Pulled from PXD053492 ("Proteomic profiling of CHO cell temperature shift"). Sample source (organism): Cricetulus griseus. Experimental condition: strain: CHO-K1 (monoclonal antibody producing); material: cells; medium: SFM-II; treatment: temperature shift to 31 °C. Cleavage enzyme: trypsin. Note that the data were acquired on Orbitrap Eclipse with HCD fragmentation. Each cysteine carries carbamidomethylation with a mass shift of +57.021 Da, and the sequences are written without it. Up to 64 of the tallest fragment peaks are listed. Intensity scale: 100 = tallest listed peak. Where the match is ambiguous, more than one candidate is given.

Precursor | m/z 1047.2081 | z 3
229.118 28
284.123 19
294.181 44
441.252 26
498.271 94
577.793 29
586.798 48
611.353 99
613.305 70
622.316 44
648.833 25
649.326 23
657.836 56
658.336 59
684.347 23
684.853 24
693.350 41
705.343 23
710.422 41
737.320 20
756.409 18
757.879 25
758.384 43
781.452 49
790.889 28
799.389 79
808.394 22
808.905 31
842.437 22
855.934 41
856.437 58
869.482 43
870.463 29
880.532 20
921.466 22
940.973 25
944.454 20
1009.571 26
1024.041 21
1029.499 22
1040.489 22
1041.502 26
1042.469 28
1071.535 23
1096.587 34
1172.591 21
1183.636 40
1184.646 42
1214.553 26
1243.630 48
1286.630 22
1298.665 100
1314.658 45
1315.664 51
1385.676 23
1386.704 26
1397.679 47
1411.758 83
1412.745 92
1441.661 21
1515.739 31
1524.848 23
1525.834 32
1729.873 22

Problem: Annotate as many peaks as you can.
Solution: 294.181 = y2; 441.252 = y3; 498.271 = y4; 611.353 = y5; 710.422 = y6; 781.452 = y7; 880.532 = y8; 1009.571 = y9; 1096.587 = y10; 1183.636 = y11; 1298.665 = y12; 1411.758 = y13; 1524.848 = y14; 756.409 = b8; 869.482 = b9; 1071.535 = b11; 1172.591 = b12; 586.798 = b12^2; 1243.630 = b13; 622.316 = b13^2; 1314.658 = b14; 657.836 = b14^2; 1385.676 = b15; 693.350 = b15^2; 757.879 = b16^2; 808.394 = b17^2; 921.466 = b19^2; 577.793 = b12-18^2; 613.305 = b13-18^2; 648.833 = b14-18^2; 649.326 = b14-17^2; 684.347 = b15-18^2; 684.853 = b15-17^2; 799.389 = b17-18^2; 855.934 = b18-18^2; 856.437 = b18-17^2; 229.118 = internal-ID; 658.336 = b14^2 13C; 758.384 = b16^2 13C; 1184.646 = y11 13C; 1315.664 = b14 13C

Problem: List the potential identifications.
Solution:
#1 RTGPAATTLSDTAAAETLIDSSEVAVIGFFK [99%]

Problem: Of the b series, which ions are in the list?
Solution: b8, b9, b11, b12, b13, b14, b15, b16, b17 and b19.